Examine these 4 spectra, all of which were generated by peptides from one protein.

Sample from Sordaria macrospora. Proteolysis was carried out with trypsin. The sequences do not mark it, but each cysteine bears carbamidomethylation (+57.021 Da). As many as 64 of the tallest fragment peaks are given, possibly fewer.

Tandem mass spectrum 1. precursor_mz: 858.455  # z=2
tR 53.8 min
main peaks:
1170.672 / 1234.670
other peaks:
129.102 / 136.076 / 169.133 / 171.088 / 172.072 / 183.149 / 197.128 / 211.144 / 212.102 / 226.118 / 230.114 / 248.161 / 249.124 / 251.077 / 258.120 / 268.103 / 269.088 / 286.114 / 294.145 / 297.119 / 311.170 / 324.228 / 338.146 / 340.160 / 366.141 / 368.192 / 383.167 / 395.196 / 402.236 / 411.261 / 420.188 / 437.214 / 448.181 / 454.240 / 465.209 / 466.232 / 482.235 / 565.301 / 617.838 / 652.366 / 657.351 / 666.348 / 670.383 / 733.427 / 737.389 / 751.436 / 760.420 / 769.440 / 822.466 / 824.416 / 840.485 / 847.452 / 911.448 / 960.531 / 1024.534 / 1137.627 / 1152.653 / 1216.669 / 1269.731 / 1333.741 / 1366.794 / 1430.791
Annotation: 129.102 (y1-H2O) | 169.133 (internal PV-CO) | 172.072 (b2) | 183.149 (internal PI-CO) | 197.128 (internal PV) | 211.144 (internal PI) | 212.102 (internal NP) | 248.161 (y2) | 258.120 (a3) | 268.103 (b3-H2O) | 269.088 (b3-NH3) | 286.114 (b3) | 311.170 (internal NPV) | 324.228 (internal PIL) | 366.141 (b4-NH3) | 368.192 (internal GNPV) | 383.167 (b4) | 395.196 (y3) | 402.236 (y4-CH4SO) | 411.261 (internal PILS) | 454.240 (a5) | 465.209 (b5-NH3) | 466.232 (y4) | 482.235 (b5) | 565.301 (y5) | 617.838 (y12 2+) | 666.348 (y6) | 737.389 (y7) | 760.420 (y8-CH4SO) | 824.416 (y8) | 847.452 (y9-CH4SO) | 911.448 (y9) | 960.531 (y10-CH4SO) | 1024.534 (y10) | 1137.627 (y11) | 1170.672 (y12-CH4SO) | 1216.669 (y12-H2O) | 1234.670 (y12) | 1333.741 (y13) | 1366.794 (y14-CH4SO) | 1430.791 (y14)
Top hit: NGNPVPILSSATVAM[Oxidation]TK (very high, 99%)

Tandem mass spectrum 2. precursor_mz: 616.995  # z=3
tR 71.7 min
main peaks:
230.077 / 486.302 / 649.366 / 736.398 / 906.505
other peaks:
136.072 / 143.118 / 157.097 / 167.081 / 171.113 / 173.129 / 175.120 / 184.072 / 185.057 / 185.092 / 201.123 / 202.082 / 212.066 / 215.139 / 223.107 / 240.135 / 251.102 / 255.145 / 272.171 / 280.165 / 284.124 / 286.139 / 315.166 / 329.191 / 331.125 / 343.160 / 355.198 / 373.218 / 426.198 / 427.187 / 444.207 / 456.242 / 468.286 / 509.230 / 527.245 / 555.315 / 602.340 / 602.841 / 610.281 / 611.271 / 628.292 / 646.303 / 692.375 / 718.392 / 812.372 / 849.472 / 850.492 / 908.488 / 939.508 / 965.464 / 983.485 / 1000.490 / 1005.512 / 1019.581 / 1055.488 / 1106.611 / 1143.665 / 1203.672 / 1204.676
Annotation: 143.118 (internal LG-CO) | 157.097 (internal PS-CO) | 167.081 (internal PS-H2O) | 171.113 (internal LG) | 173.129 (internal SL-CO) | 175.120 (y1) | 185.092 (internal PS) | 201.123 (internal SL) | 202.082 (a2) | 212.066 (b2-H2O) | 215.139 (internal IT) | 223.107 (internal SY-CO) | 230.077 (b2) | 251.102 (internal SY) | 255.145 (y2-NH3) | 272.171 (y2) | 286.139 (internal TPS) | 315.166 (a3) | 343.160 (b3) | 355.198 (internal PSLG) | 373.218 (y3) | 426.198 (b4-H2O) | 444.207 (b4) | 468.286 (y4-H2O) | 486.302 (y4) | 527.245 (b5-H2O) | 555.315 (internal PSLGIS) | 602.340 (y11 2+) | 628.292 (b6-H2O) | 646.303 (b6) | 649.366 (y5) | 718.392 (y6-H2O) | 736.398 (y6) | 812.372 (b8-H2O) | 849.472 (y7) | 906.505 (y8) | 1000.490 (b10) | 1019.581 (y9) | 1106.611 (y10) | 1203.672 (y11) | 1204.676 (y11 13C)
Top hit: NDITTTPSLGISYLTPR (very high, 99%)

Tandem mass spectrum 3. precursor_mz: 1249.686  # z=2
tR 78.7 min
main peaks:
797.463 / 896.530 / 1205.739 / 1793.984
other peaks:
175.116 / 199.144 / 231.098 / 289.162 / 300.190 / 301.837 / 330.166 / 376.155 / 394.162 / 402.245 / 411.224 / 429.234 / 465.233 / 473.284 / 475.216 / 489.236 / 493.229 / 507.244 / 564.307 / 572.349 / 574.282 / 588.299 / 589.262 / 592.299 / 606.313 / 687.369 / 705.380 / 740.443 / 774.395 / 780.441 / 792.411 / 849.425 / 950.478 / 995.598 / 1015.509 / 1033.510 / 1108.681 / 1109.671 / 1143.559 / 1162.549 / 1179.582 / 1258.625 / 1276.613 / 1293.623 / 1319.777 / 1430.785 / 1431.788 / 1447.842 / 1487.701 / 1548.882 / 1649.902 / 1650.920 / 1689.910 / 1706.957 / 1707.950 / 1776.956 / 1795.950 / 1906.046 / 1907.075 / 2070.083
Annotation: 175.116 (y1) | 199.144 (b2) | 231.098 (internal TE) | 289.162 (y2) | 300.190 (b3) | 330.166 (internal VTE) | 394.162 (internal TEY) | 402.245 (y3) | 411.224 (b4-H2O) | 429.234 (b4) | 473.284 (y4) | 493.229 (internal VTEY) | 507.244 (internal TEYI) | 572.349 (y5) | 574.282 (b5-H2O) | 592.299 (b5) | 687.369 (b6-H2O) | 705.380 (b6) | 740.443 (y7) | 774.395 (b7-H2O) | 780.441 (y8-NH3) | 792.411 (b7) | 797.463 (y8) | 849.425 (b8) | 896.530 (y9) | 950.478 (b9) | 995.598 (y10) | 1033.510 (b10-H2O) | 1108.681 (y11) | 1162.549 (b11-NH3) | 1179.582 (b11) | 1205.739 (y12) | 1276.613 (b12-NH3) | 1293.623 (b12) | 1319.777 (y13) | 1447.842 (y14) | 1548.882 (y15) | 1689.910 (y17-NH3) | 1706.957 (y17) | 1776.956 (y18-NH3) | 1793.984 (y18) | 1907.075 (y19)
Top hit: VVTEYISGTTQNPLVVGPAVALNR (very high, 99%)

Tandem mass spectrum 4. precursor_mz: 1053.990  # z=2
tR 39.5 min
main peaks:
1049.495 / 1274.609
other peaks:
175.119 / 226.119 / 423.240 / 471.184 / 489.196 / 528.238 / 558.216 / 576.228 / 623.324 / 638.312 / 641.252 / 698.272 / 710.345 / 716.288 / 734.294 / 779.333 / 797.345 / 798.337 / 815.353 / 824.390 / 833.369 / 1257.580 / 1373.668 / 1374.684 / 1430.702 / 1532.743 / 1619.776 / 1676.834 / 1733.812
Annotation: 175.119 (y1) | 226.119 (internal PQ) | 423.240 (y3) | 471.184 (b6-H2O) | 489.196 (b6) | 558.216 (b7-H2O) | 576.228 (b7) | 623.324 (y5) | 710.345 (y6) | 716.288 (b9-H2O) | 734.294 (b9) | 815.353 (b10-H2O) | 824.390 (y7) | 833.369 (b10) | 1049.495 (y9) | 1257.580 (y11-NH3) | 1274.609 (y11) | 1373.668 (y12) | 1430.702 (y13)
Top hit: DATSGGSTGVPQPQNSAETFR (very high, 99%)

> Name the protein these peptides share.
Uncharacterized protein (SMACR_02523, A0A8S8ZLI7).

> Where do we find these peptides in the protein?
DATSGGSTGVPQPQNSAETFR (152-172), VVTEYISGTTQNPLVVGPAVALNR (230-253), NDITTTPSLGISYLTPR (446-462), NGNPVPILSSATVAMTK (467-483).

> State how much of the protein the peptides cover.
79 of 843 residues, which is 9%.